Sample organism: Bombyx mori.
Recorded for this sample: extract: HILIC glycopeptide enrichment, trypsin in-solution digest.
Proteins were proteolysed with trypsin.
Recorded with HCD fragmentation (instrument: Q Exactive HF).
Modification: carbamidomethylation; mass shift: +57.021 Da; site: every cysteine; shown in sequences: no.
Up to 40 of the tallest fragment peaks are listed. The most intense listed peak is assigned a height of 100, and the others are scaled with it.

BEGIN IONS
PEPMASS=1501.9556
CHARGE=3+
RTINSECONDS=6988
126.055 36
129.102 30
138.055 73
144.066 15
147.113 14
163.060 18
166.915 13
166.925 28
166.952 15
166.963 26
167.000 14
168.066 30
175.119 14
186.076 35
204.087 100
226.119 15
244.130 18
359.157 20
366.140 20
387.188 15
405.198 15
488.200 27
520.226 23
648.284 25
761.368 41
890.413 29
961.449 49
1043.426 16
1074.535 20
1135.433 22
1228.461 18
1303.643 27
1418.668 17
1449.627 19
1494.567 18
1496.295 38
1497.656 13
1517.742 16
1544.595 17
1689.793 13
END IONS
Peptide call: KDDEPQTNDENEEHETNEDADTEEGDVDTQIAELQDEEK, 99%
Chemical formula: C178H271N49O88; Intensity explained: 48%; Cleavages seen: 19 of 38
Assigned peaks:
mz,ion
147.113,y1+ +K
405.198,y3+ +EE
520.226,y4+ +D
648.284,y5+ +Q
761.368,y6+ +L
890.413,y7+ +E
961.449,y8+ +A
1074.535,y9+ +I
1303.643,y11+ +TQ
1418.668,y12+ +D
1517.742,y13+ +V
1689.793,y15+ +GD
244.130,b2+ +KD
359.157,b3+ +D
488.200,b4+ +E
1043.426,b9+
1544.595,b13+
1135.433,b19++
1228.461,b21++ +AD
129.102,y1-H2O+
387.188,y3-H2O+
226.119,b2-H2O+